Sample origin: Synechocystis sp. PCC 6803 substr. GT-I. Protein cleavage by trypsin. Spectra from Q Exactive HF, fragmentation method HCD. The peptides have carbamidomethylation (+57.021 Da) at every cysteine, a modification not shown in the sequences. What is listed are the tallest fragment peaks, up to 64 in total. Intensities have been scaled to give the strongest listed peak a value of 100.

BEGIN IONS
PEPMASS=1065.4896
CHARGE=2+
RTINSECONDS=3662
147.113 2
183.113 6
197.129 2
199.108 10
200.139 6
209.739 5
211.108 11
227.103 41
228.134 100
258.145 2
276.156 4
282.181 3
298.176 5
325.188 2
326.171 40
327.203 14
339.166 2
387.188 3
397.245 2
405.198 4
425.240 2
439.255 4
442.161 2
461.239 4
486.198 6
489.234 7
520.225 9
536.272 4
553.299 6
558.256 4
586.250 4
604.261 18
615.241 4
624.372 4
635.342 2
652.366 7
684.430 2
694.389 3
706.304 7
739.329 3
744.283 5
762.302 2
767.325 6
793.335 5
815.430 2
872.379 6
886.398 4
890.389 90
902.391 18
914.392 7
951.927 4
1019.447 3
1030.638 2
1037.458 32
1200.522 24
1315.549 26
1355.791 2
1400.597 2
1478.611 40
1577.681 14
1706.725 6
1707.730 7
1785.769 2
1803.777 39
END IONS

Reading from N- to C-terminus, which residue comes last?
Lysine, symbol K.

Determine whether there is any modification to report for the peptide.
No.

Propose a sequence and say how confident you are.
1) LNVPEVYDYFPSWDEEK | confident, 99%

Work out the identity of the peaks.
147.113: y1 +K, 276.156: y2 +E, 405.198: y3 +E, 520.225: y4 +D, 706.304: y5 +W, 793.335: y6 +S, 890.389: y7 +P, 1037.458: y8 +F, 1200.522: y9 +Y, 1315.549: y10 +D, 1478.611: y11 +Y, 1577.681: y12 +V, 1706.725: y13 +E, 1803.777: y14 +P, 902.391: y14^2+, 951.927: y15^2+ +V, 228.134: b2 +LN, 327.203: b3 +V, 553.299: b5 +PE, 652.366: b6 +V, 815.430: b7 +Y, 258.145: y2-18, 387.188: y3-18, 872.379: y7-18, 1019.447: y8-18, 1785.769: y14-18, 211.108: b2-17, 536.272: b5-17, 635.342: b6-17, 200.139: a2, 624.372: a6, 197.129: VP internal, 199.108: PE-28 internal, 227.103: PE internal, 326.171: VPE internal, 425.240: VPEV internal, 442.161: YDY internal, 486.198: PSWD internal, 489.234: PEVY internal, 604.261: PEVYD internal, 615.241: PSWDE internal, 744.283: PSWDEE internal, 767.325: PEVYDY internal, 1707.730: y13 M+1

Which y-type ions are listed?
y1, y2, y3, y4, y5, y6, y7, y8, y9, y10, y11, y12, y13, y14 and y15.

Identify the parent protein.
Sll0602 protein (sll0602, Q55726), residues 92 to 108.